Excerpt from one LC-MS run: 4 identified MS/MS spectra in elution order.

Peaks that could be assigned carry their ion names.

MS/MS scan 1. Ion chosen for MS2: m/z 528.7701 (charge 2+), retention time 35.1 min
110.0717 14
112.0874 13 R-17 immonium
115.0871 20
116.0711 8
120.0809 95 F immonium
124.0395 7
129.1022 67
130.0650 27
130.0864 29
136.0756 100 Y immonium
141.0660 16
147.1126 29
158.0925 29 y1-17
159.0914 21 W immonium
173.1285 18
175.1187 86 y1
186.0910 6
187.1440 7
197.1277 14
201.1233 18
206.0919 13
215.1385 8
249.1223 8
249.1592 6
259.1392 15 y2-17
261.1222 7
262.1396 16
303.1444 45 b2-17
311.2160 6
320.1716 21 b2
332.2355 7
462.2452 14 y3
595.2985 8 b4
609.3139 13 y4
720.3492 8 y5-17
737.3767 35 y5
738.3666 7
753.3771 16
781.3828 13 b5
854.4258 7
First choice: YRQFWTR
Confidence: 0.99

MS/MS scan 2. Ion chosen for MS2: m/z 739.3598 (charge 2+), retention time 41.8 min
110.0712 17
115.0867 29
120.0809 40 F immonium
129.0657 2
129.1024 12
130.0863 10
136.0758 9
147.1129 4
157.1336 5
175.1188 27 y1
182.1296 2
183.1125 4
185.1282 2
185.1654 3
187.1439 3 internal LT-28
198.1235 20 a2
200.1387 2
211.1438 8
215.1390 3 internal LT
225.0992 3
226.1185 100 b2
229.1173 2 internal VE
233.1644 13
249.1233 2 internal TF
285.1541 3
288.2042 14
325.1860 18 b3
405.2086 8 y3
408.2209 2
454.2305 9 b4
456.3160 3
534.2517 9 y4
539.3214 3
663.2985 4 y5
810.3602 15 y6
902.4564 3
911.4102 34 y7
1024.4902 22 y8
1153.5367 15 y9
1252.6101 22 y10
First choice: PQVELTFEETER
Confidence: 0.99

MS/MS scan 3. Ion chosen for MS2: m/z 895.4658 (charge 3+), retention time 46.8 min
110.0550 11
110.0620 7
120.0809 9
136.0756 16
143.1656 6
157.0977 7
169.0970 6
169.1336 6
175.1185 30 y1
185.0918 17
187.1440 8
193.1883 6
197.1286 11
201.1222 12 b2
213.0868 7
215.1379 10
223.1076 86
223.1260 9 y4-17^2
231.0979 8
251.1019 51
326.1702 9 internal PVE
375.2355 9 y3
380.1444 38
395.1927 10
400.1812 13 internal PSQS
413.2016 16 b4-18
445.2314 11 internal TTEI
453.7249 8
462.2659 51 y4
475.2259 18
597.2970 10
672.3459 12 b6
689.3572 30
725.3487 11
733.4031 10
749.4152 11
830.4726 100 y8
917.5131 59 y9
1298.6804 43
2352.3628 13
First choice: VTTEIQLPSQSPVEEQSPASLSSLR with an M+1 precursor
Confidence: 0.90

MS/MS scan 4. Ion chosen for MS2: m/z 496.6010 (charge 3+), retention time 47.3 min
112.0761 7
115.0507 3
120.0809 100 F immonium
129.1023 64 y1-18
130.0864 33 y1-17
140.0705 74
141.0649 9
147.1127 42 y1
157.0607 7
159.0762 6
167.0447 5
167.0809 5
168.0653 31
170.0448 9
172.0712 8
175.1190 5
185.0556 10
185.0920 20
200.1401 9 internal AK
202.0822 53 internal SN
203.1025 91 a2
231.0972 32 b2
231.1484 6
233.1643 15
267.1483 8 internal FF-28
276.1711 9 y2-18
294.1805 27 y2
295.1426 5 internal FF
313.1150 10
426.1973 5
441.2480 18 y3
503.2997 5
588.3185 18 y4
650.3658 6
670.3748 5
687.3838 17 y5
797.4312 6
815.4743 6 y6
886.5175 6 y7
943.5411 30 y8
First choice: TESNLGAKVFFFK
Confidence: 0.99

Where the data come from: Organism of origin: Homo sapiens. Digest: trypsin. Fragmentation mode: HCD.